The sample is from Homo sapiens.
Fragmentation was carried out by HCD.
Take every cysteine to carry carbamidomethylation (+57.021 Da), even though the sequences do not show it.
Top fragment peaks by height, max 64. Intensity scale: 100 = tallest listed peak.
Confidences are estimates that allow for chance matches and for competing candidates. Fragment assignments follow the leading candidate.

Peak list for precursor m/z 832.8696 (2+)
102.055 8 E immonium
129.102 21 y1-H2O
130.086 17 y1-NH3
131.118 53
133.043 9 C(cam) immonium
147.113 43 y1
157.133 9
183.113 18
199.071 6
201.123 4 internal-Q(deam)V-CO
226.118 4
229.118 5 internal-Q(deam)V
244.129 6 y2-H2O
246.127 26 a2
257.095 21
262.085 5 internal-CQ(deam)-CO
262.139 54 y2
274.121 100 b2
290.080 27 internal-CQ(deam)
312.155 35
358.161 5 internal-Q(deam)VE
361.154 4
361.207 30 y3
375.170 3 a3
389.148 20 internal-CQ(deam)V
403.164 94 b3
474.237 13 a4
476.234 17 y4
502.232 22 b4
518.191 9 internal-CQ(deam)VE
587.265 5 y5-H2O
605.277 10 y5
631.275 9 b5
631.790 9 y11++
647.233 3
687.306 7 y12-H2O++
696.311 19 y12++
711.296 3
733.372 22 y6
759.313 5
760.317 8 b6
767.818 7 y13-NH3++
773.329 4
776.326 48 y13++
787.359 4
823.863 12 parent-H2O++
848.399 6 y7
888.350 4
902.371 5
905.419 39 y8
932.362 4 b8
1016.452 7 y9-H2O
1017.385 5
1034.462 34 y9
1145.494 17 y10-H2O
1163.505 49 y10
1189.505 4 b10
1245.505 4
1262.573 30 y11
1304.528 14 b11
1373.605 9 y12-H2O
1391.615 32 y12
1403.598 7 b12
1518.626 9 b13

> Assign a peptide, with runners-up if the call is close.
LCQ(deam)VEEGDKEDVDK
Probability correct: 99%

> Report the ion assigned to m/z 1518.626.
Peak m/z 1518.626 -> b13: the first 13 residues (LCQVEEGDKEDVD), charge 1+.

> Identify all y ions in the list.
y1, y2, y3, y4, y5, y6, y7, y8, y9, y10, y11, y12 and y13.

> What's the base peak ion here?
Peak at m/z 274.121, assigned b2: the first 2 residues (LC), charge 1+.